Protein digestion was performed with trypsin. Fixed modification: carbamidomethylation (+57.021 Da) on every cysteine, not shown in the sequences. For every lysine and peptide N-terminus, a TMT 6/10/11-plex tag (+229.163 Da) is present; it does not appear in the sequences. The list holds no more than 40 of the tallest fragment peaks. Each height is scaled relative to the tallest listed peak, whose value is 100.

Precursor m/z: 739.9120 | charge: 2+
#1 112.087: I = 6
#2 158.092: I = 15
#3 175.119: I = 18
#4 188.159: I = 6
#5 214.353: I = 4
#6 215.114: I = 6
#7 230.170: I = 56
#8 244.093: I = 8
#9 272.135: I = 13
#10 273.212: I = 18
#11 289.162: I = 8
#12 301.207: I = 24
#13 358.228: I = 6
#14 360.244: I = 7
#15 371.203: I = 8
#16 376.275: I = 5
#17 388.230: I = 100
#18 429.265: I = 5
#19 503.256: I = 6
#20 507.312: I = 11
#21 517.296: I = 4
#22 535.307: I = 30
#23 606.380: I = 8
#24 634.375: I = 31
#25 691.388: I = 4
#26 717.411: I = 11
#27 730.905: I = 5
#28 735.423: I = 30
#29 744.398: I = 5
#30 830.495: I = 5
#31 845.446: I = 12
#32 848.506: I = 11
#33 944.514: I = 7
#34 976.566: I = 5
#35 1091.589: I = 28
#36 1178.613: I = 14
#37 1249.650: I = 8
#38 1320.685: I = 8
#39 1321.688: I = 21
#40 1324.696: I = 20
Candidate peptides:
* ASFVTLQDVGGR (secure, 99%)
Mass error: +0.2 ppm; Order not shown by the fragments: S2-F3
Peak assignments: 112.087: R-NH3 immonium, 158.092: y1-NH3+, 175.119: y1+, 215.114: y2-NH3+, 230.170: cleaved tag, 244.093: internal QD, 272.135: y3-NH3+, 273.212: a1+, 289.162: y3+, 301.207: b1+, 360.244: a2+, 371.203: y4-NH3+, 388.230: y4+, 503.256: y5+, 507.312: a3+, 517.296: b3-H2O+, 535.307: b3+, 606.380: a4+, 634.375: b4+, 717.411: b5-H2O+, 730.905: prec-H2O++, 735.423: b5+, 744.398: y7+, 830.495: b6-H2O+, 845.446: y8+, 848.506: b6+, 944.514: y9+, 976.566: b7+, 1091.589: b8+, 1178.613: y11+